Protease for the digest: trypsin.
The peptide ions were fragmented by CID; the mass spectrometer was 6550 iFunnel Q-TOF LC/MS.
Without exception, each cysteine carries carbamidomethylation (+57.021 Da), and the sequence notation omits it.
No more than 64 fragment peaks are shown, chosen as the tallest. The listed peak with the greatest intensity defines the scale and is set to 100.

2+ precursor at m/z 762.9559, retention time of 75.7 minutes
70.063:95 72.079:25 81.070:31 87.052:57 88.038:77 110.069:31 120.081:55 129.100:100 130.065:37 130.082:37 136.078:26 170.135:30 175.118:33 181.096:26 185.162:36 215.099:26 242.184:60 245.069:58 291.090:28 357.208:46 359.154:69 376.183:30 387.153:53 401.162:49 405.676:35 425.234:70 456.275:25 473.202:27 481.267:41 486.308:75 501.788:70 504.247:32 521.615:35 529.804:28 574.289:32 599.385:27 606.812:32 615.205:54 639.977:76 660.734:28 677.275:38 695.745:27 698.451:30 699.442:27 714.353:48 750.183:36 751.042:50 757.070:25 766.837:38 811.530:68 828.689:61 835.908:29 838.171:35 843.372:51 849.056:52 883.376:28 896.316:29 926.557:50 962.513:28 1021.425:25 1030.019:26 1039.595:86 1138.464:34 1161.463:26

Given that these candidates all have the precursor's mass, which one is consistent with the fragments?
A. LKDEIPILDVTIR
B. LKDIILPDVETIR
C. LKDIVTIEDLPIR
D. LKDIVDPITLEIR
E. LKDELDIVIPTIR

LKDELDIVIPTIR, candidate E.

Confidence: very high, 99%
Interpreted peaks: 70.063 (imm P), 1039.595 (b9), 88.038 (imm D), 486.308 (y4), 811.530 (y7), 242.184 (b2), 926.557 (y8), 714.353 (b6), 357.208 (b3), 175.118 (y1), 698.451 (y6), 599.385 (y5), 72.079 (imm V)